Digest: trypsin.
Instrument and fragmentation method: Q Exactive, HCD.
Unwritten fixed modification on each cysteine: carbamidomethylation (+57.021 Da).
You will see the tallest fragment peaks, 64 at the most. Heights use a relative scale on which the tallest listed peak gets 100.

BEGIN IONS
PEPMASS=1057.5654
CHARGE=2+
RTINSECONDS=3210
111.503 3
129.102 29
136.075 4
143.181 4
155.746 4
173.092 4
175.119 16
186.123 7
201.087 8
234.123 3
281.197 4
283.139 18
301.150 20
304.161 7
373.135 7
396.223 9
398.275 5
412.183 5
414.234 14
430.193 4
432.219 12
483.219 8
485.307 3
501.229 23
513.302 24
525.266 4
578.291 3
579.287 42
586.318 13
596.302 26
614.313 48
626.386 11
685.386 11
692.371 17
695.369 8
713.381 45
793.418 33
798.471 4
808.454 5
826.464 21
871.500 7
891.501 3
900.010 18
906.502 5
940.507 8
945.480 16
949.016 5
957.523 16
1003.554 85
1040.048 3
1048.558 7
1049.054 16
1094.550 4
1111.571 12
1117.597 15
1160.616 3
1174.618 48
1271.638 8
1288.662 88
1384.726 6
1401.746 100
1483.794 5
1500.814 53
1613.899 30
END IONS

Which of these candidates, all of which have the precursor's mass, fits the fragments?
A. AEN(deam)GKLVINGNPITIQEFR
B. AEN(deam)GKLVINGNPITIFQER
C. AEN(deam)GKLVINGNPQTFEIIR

Option B, AEN(deam)GKLVINGNPITIFQER. Count of matched b and y ions: 23 for A, 25 for B and 20 for C.

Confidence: very strong
Peaks accounted for:
- 1401.746: y12
- 1288.662: y11
- 1003.554: y8
- 1500.814: y13
- 1174.618: y10
- 614.313: b6
- 713.381: b7
- 579.287: y4
- 793.418: y6
- 1613.899: y14
- 596.302: b6-H2O
- 501.229: b5
- 826.464: b8
- 301.150: N(deam)GK internal
- 900.010: y16²⁺
- 692.371: y5
- 175.119: y1
- 1049.054: precursor-NH3²⁺
- 957.523: y17²⁺
- 1117.597: y9
- 414.234: N(deam)GKL internal
- 586.318: a6
- 1111.571: b11
- 432.219: y3
- 685.386: a7
- 695.369: b7-H2O
- 483.219: b5-H2O
- 201.087: b2
- 940.507: b9
- 1271.638: y11-NH3
- 1048.558: precursor-H2O²⁺
- 373.135: b4
- 304.161: y2
- 186.123: GK internal
- 871.500: y15²⁺
- 1384.726: y12-NH3
- 398.275: GKLV internal
- 1483.794: y13-NH3
- 808.454: b8-H2O
- 949.016: y17-NH3²⁺
- 906.502: y7
- 430.193: EN(deam)GK internal
- 173.092: a2
- 798.471: a8
- 1094.550: b11-NH3
- 891.501: y16-NH3²⁺